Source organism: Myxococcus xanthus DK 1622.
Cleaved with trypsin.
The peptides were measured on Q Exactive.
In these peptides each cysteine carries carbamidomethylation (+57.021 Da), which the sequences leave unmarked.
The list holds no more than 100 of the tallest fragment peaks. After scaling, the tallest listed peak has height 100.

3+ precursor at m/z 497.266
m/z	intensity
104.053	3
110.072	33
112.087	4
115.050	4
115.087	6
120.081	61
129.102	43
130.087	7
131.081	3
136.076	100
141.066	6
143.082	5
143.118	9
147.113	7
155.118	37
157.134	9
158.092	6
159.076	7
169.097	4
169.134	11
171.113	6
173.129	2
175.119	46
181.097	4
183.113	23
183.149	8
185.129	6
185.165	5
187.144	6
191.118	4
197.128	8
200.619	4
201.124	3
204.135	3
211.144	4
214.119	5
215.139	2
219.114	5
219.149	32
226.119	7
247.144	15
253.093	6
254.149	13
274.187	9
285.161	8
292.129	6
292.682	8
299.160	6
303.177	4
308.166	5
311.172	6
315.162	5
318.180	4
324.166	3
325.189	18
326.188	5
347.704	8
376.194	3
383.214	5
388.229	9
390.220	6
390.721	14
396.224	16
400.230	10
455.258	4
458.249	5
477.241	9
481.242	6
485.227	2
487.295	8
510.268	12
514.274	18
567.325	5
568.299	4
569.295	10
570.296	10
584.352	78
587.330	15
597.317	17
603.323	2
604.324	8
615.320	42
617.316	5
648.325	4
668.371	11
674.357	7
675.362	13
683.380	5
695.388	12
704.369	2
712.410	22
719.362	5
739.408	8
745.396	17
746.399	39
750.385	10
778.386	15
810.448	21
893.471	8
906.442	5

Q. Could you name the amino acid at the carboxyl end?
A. Arginine, symbol R.

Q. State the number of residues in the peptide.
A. It has 13 residues.

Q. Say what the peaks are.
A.
  175.119 y1
  274.187 y2
  388.229 y3
  487.295 y4
  584.352 y5
  292.682 y5^2+
  712.410 y6
  400.230 b4
  200.619 b4^2+
  514.274 b5
  615.320 b6
  308.166 b6^2+
  778.386 b7
  906.442 b8
  158.092 y1-NH3
  567.325 y5-NH3
  695.388 y6-NH3
  120.081 b2-NH3^2+
  299.160 b6-H2O^2+
  587.330 a6
  750.385 a7
  169.134 internal PV-CO
  197.128 internal PV
  214.119 internal VN
  226.119 internal QP
  292.129 internal YQ
  311.172 internal PVN
  325.189 internal QPV
  112.087 immonium R-NH3
  136.076 immonium Y

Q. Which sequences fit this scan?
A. RVGSNTYQPVNVR
Conf.: confident
Alternatives: none
Probably co-isolated: VFAANTNVR (2+), giving b2 247.144, b3 318.180, y5 603.323, y6 674.357, y7 745.396